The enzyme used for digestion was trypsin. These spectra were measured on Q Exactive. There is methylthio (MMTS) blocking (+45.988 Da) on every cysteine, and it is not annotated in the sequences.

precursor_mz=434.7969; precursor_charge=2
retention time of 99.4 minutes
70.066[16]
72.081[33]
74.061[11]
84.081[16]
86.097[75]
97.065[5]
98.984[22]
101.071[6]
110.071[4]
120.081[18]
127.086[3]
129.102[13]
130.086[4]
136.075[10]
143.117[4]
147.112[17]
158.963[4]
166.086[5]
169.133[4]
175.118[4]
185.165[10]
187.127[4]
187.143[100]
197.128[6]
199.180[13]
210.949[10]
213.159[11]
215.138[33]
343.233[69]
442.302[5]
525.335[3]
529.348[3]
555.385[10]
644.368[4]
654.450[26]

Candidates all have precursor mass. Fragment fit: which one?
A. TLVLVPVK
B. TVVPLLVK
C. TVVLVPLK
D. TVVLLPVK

TLVLVPVK, candidate A. Looking at matched b and y ions, we get 6 for A, 1 for B, 1 for C and 2 for D.

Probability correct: 99%
Peak labels: 187.143 -> a2, 86.097 -> immonium L/I, 343.233 -> y3, 72.081 -> immonium V, 215.138 -> b2, 654.450 -> y6, 147.112 -> y1, 84.081 -> immonium K-NH3, 70.066 -> immonium P, 129.102 -> y1-H2O, 213.159 -> int. LV, 74.061 -> a1, 185.165 -> int. LV-CO, 555.385 -> y5, 197.128 -> b2-H2O, 442.302 -> y4, 130.086 -> y1-NH3